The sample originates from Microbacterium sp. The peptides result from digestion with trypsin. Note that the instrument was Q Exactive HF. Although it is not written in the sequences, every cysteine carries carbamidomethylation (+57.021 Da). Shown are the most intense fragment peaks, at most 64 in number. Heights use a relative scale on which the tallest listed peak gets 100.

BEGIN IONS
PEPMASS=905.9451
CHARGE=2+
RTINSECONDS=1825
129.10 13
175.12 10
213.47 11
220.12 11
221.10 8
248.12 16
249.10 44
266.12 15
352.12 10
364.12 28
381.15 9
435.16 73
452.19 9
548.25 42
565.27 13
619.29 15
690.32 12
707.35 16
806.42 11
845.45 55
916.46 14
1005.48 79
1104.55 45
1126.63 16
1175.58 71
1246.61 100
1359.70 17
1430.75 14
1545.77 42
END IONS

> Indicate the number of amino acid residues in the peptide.
It contains 17 residues.

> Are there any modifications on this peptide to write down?
No, nothing to report.

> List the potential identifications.
* QHDALAAVCPGTVNTTR - very high, 99%

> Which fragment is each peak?
175.12 y1, 248.12 b2-18, 249.10 b2-17, 266.12 b2, 364.12 b3-17, 381.15 b3, 435.16 b4-17, 452.19 b4, 548.25 b5-17, 565.27 b5, 619.29 b6-17, 690.32 b7-17, 707.35 b7, 806.42 b8, 845.45 y8, 1005.48 y9, 1104.55 y10, 1175.58 y11, 1246.61 y12, 1359.70 y13, 1430.75 y14, 1545.77 y15

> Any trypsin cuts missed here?
None were missed.